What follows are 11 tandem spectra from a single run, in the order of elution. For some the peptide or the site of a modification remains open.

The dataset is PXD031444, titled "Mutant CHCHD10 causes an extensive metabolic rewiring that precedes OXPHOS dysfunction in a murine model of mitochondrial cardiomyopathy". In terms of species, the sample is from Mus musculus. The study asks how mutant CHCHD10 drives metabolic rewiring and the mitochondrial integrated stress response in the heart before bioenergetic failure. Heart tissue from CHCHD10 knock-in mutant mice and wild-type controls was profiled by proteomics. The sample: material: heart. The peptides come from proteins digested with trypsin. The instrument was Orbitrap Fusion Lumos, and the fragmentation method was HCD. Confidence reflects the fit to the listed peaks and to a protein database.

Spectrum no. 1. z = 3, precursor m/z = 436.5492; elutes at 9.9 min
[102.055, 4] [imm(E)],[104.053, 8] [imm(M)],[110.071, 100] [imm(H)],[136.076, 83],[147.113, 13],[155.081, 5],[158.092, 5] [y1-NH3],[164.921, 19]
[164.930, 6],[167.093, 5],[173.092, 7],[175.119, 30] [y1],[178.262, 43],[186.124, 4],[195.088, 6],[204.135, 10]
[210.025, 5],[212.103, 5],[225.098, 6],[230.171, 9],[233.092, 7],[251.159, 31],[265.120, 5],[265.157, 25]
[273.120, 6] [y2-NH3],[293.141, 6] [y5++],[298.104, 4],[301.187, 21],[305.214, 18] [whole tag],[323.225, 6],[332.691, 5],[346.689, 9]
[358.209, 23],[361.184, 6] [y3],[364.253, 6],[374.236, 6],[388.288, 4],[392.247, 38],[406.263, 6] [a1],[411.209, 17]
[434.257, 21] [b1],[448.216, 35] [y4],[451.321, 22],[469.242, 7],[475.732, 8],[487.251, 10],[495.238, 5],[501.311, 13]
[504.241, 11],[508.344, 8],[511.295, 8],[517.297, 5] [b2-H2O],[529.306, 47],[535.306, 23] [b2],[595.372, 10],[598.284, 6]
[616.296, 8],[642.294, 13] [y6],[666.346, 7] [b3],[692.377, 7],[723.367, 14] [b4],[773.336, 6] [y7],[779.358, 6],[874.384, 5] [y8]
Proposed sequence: [TMTpro]-ETMGHSADR, high, 99%
Formula: C46[13C]7H87N15[15N]2O19S
Monoisotopic mass: 1306.6260 Da
Precursor mass error: -0.2 ppm
Species: Mus musculus
Measured neutral mass: 1306.626 Da

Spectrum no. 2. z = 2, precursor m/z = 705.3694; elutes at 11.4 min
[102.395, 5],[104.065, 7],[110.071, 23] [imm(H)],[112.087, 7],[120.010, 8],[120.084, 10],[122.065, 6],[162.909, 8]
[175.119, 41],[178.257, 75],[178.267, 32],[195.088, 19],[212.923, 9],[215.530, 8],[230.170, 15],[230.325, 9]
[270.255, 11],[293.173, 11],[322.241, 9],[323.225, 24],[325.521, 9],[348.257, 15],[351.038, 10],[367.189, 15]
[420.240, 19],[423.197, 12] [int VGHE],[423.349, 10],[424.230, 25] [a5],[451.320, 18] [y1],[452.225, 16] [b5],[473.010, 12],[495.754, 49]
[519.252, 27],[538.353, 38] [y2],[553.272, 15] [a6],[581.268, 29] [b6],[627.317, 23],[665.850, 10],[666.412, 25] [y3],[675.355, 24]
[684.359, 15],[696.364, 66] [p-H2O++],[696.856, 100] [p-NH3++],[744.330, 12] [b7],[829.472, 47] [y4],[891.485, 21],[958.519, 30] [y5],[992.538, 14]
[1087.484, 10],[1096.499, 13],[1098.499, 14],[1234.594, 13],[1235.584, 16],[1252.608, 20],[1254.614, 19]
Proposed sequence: SAVGHEYQSK[TMTpro], high, 99%
Formula: C55[13C]7H97N15[15N]2O20
Monoisotopic mass: 1408.7271 Da
Precursor mass error: -2.0 ppm
Species: Mus musculus
Measured neutral mass: 1408.724 Da

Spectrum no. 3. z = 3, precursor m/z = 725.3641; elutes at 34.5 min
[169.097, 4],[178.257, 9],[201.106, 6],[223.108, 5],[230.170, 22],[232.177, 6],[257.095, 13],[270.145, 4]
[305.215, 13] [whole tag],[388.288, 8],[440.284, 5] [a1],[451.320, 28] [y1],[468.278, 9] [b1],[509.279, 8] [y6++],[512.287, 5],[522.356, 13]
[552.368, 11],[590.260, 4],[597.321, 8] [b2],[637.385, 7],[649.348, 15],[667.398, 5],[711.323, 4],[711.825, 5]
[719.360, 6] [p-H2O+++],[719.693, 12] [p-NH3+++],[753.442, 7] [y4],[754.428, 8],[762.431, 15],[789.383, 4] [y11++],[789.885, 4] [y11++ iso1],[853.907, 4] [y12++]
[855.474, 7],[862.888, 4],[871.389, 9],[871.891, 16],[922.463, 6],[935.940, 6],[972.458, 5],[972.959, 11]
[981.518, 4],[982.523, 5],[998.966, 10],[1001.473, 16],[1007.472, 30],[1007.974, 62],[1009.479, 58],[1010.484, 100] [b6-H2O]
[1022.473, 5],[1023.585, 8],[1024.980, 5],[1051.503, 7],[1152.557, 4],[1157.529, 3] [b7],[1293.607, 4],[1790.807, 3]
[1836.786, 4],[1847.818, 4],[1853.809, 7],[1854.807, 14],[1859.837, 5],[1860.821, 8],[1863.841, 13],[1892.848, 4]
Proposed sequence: [TMTpro]-YEESQSELESSQK[TMTpro] and a sodium ion in place of a proton (+21.982 Da), position not fixed by the fragments, very low, 30%; else another sequence or form, medium, 70%
Measured neutral mass: 2173.070 Da

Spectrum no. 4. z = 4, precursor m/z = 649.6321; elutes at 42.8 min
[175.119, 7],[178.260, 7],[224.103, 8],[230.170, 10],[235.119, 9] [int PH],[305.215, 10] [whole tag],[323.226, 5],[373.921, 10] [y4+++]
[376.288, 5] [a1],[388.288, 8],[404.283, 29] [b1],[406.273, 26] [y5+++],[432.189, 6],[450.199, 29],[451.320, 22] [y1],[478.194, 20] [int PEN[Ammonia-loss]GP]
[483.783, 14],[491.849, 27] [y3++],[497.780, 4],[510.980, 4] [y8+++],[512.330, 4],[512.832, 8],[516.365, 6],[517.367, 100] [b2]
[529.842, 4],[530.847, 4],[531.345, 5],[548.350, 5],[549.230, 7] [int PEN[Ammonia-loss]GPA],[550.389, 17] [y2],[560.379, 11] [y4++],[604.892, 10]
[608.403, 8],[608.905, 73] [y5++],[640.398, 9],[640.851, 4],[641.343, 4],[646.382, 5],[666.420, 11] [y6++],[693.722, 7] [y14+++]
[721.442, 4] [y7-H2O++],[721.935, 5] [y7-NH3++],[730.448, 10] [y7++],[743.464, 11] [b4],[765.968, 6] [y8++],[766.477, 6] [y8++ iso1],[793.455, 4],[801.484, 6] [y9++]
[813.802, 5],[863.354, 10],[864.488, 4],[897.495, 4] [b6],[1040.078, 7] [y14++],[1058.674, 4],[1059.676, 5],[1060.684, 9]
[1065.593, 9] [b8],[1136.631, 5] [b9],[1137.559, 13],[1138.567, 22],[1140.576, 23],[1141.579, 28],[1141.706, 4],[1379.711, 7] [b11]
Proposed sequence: [TMTpro]-VIPEN[Ammonia-loss]GPAAQDPHK[TMTpro]VK[TMTpro], medium, 70%; else another sequence or form, very low, 30%
Measured neutral mass: 2594.499 Da

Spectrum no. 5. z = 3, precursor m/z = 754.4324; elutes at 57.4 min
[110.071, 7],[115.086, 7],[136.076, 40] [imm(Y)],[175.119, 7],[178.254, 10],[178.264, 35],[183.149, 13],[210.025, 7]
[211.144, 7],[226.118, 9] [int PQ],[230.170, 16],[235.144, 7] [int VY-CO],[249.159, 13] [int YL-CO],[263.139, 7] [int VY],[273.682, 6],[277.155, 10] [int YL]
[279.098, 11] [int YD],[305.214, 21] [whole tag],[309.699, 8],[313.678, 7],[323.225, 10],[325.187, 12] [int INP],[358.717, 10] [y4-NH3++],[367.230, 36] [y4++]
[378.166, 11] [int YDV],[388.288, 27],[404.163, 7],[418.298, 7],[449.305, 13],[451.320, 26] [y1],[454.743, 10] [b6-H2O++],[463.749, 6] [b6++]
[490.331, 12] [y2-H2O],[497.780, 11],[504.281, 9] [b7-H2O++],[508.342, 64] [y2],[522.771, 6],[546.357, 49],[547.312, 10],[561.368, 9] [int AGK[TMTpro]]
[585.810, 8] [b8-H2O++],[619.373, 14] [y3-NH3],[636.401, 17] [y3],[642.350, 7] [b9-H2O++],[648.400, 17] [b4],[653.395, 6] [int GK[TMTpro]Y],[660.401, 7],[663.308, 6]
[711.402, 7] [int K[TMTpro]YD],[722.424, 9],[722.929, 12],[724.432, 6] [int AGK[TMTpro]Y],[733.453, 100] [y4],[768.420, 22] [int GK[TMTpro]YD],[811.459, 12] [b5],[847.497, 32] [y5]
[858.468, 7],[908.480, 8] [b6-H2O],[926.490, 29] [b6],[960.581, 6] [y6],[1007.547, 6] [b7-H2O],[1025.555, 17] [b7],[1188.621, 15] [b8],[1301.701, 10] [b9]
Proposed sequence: SAGK[TMTpro]YDVYLINPQGK[TMTpro], high, 99%
Formula: C91[13C]14H167N21[15N]4O29
Monoisotopic mass: 2260.2713 Da
Precursor mass error: +1.8 ppm
Species: Mus musculus
Measured neutral mass: 2260.275 Da

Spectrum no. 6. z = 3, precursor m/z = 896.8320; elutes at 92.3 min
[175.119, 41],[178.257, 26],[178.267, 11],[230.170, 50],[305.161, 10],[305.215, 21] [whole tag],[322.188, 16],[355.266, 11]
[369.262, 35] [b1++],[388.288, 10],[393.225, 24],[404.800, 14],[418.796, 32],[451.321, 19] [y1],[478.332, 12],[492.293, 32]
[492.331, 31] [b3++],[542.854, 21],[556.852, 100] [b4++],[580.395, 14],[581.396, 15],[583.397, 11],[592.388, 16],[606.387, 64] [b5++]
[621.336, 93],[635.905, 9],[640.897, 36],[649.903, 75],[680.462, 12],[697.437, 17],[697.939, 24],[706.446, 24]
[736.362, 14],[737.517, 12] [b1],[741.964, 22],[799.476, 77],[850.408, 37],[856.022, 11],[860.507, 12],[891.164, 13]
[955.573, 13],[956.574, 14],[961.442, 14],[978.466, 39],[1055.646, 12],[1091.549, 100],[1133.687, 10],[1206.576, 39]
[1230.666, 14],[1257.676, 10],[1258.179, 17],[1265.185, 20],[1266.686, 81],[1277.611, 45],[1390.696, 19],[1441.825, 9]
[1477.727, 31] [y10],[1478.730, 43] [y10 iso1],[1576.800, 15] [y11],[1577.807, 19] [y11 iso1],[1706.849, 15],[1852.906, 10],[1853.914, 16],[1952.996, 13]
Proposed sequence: [TMTpro]-K[TMTpro]FVEVMTEYN[Deamidated]ATQSK[TMTpro], very low, 15%; else [TMTpro]-K[TMTpro]FVEVMTEYNATQ[Deamidated]SK[TMTpro], very low, 10%; else another sequence or form, medium, 75%
Measured neutral mass: 2687.474 Da

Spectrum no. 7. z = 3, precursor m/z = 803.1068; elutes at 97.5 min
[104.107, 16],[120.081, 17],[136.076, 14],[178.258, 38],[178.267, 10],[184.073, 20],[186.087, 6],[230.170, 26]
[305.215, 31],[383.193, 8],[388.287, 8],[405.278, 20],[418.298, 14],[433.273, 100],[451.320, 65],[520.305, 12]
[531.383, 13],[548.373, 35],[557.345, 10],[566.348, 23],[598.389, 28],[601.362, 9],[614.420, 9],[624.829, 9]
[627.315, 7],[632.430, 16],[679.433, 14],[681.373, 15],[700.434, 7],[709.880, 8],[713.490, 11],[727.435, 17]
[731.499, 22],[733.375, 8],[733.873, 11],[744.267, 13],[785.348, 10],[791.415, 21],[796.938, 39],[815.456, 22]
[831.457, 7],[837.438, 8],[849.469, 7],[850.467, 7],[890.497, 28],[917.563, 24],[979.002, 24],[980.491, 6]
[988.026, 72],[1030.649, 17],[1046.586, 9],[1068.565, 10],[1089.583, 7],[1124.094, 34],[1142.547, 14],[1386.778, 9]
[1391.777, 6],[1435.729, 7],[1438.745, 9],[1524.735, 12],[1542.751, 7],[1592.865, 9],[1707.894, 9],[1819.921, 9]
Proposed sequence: none found
Measured neutral mass: 2406.299 Da

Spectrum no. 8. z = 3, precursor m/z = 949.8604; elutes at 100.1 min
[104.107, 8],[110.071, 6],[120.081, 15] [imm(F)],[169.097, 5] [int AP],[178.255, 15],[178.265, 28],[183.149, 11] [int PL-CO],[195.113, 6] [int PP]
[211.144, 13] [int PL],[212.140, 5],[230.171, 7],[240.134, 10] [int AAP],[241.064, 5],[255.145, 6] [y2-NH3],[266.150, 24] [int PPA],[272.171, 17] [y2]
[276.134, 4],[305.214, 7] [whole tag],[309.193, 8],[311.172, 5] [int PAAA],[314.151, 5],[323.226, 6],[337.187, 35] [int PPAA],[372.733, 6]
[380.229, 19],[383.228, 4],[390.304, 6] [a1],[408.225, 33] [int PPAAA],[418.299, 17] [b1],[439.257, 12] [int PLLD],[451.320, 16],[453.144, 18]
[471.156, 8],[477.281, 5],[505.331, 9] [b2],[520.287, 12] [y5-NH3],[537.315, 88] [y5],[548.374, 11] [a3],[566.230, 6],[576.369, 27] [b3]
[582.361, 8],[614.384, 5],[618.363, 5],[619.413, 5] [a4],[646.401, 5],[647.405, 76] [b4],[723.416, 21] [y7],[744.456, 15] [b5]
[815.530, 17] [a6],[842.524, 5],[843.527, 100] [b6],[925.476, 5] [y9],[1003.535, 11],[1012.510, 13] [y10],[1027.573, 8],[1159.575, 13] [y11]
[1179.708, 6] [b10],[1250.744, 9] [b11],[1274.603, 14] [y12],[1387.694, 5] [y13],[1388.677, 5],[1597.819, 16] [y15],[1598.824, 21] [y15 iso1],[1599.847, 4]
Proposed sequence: [TMTpro]-LSAAPVPPAAAPLLDFSSDSVPPAPR, high, 99%
Formula: C124[13C]7H208N30[15N]2O38
Monoisotopic mass: 2846.5503 Da
Precursor mass error: +3.2 ppm
Species: Mus musculus
Measured neutral mass: 2846.559 Da

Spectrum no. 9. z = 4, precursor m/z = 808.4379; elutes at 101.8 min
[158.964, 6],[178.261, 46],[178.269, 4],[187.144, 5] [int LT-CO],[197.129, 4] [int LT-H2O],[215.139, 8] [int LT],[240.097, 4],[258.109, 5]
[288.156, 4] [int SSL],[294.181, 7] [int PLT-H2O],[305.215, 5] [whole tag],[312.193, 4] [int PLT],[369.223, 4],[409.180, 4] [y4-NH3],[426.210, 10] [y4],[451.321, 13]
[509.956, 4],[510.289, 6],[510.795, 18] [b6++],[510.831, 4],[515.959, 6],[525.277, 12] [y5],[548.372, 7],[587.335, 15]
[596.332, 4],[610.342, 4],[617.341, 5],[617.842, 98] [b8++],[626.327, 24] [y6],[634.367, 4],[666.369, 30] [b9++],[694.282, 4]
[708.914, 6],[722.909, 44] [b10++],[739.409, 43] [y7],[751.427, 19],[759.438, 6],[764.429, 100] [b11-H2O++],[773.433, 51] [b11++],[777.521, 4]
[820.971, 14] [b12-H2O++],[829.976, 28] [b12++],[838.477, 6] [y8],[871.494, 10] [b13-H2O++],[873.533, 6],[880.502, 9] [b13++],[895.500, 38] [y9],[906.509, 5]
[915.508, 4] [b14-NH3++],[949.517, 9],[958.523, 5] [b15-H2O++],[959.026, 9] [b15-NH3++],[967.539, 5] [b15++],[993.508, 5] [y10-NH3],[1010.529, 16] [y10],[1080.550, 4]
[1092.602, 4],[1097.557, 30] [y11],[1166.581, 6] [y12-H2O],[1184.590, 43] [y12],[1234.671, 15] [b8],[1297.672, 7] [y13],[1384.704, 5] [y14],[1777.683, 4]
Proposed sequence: [TMTpro]-YRIPADVDPLTITSSLSSDGVLTVN[Ammonia-loss]GPR, medium, 70%; else another sequence or form, very low, 30%
Measured neutral mass: 3229.722 Da

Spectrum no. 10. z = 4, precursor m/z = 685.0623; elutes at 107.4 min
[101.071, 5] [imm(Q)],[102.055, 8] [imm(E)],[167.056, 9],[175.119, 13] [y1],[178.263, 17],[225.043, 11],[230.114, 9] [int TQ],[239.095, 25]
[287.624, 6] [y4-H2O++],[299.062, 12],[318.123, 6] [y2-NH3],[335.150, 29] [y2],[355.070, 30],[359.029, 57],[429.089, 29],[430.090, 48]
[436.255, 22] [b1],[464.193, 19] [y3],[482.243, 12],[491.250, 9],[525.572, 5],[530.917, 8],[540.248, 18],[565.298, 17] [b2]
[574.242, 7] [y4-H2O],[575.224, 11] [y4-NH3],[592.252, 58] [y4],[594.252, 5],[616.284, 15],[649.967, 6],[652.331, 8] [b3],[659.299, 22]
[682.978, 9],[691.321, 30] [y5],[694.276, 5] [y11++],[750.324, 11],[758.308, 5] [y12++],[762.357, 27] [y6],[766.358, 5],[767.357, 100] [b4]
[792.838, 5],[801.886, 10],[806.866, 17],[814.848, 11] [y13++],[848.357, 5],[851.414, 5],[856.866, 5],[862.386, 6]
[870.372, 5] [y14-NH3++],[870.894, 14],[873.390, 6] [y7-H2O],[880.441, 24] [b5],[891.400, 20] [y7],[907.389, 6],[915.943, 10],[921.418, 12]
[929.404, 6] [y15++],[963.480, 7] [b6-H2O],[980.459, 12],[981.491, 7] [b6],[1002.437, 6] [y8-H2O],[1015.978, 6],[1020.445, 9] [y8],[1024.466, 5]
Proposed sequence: [TMTpro]-MESDLTQLQTEVEEAVQEC[Carbamidomethyl]R and a calcium ion in place of two protons (+37.947 Da), position not fixed by the fragments, fairly high, 90%
Species: Mus musculus
Measured neutral mass: 2736.220 Da

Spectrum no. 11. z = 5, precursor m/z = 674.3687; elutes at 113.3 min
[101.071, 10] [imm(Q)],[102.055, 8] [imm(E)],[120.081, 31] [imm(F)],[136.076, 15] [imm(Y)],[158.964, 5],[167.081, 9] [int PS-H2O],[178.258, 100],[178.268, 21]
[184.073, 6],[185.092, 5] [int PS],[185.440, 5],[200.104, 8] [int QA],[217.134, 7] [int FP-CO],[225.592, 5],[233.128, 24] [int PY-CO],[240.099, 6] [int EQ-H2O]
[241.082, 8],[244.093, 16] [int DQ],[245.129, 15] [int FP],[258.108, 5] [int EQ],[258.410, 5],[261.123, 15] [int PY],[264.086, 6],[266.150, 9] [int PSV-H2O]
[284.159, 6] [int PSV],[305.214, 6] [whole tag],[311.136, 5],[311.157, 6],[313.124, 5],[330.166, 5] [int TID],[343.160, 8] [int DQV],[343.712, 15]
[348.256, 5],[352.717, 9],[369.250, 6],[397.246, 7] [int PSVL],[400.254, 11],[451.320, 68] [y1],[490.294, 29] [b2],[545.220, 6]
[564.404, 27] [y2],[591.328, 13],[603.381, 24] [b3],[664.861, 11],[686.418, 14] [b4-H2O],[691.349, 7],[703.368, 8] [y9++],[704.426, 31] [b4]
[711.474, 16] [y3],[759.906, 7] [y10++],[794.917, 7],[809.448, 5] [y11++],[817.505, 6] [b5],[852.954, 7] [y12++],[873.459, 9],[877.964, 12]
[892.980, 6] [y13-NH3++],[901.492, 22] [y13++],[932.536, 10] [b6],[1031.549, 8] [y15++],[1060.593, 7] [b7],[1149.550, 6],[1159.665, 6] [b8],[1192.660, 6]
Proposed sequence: [TMTpro]-GQLTIDQVFPYPSVLSEEQAQFLK[TMTpro] with a sodium ion in place of a proton (+21.982 Da) (unlocalised), fairly high, 90%
Species: Mus musculus
Measured neutral mass: 3366.807 Da